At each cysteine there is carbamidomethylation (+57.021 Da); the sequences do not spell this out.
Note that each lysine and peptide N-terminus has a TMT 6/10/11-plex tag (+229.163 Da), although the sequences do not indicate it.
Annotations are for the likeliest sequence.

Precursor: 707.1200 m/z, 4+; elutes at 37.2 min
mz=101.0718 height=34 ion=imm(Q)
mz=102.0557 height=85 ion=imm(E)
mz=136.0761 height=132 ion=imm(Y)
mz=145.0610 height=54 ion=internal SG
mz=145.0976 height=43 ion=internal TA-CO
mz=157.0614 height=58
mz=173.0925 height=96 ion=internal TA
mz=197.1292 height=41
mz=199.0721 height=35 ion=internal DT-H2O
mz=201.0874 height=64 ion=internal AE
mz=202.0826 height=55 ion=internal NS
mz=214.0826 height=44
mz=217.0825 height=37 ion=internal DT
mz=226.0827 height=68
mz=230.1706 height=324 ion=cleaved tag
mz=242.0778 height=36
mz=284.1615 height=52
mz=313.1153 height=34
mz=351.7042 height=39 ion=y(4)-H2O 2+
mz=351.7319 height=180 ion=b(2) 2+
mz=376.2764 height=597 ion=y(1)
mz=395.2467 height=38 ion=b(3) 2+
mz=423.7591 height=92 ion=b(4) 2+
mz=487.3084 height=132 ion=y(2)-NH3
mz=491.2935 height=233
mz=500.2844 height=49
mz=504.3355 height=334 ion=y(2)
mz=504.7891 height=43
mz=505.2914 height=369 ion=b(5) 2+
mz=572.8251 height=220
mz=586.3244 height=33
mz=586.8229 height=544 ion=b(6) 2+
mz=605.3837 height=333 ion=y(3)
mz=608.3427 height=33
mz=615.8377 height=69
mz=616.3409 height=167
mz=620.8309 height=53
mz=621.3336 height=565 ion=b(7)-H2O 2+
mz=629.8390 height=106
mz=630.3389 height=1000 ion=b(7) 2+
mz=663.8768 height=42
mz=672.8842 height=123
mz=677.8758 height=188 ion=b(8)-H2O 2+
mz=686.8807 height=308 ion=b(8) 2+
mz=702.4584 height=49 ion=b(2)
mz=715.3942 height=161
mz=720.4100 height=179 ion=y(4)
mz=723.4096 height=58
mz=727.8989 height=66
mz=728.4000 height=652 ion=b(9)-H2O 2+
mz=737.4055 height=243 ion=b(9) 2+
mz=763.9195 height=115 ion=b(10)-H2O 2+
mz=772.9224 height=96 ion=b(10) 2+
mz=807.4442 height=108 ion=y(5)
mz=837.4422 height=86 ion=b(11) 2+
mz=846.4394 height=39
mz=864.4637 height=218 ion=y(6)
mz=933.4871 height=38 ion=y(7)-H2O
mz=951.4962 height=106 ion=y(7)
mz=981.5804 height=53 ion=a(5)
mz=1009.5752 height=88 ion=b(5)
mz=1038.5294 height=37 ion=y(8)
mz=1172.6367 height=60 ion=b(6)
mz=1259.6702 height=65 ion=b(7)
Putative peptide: KDSGYYSLTAENSSGSDTQK, probability 99%
Mods: only the fixed ones
Calculated monoisotopic mass: 2824.4335 Da
Intensity explained: 81%
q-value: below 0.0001
From protein: Titin (Ttn, A2ASS6)
Precursor neutral mass: 2824.451 Da

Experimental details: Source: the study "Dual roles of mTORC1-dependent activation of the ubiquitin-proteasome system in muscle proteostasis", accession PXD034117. The analysed material came from Mus musculus. The peptides result from digestion with trypsin. Spectrometer: Q Exactive HF.